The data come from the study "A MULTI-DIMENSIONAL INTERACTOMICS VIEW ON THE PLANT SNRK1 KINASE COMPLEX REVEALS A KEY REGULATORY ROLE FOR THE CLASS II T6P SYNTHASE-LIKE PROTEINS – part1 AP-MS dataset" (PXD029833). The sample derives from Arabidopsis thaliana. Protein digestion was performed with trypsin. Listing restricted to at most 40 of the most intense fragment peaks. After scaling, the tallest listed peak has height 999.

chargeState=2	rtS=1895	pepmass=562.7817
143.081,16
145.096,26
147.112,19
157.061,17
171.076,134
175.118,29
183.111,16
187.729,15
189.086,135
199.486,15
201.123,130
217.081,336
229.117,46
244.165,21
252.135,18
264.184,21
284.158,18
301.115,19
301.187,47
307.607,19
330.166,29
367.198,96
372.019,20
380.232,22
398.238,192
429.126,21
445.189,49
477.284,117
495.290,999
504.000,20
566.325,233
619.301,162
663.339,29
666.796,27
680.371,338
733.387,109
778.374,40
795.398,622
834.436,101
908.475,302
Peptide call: TDLDNAPPGPK (99%)
PTMs: none
Elemental formula: C48H77N13O18
Bonds covered: 9 of 10
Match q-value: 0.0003
Stretches of unproven order: T1-D2
Marked peaks:
147.112  y1+
189.086  a2+
201.123  DL-CO internal
217.081  b2+
229.117  DL internal
244.165  y2+
252.135  PPG internal
284.158  y3-NH3+
301.115  DNA internal
301.187  y3+
330.166  b3+
398.238  y4+
445.189  b4+
495.290  y5+
566.325  y6+
663.339  y7-NH3+
680.371  y7+
778.374  y8-NH3+
795.398  y8+
908.475  y9+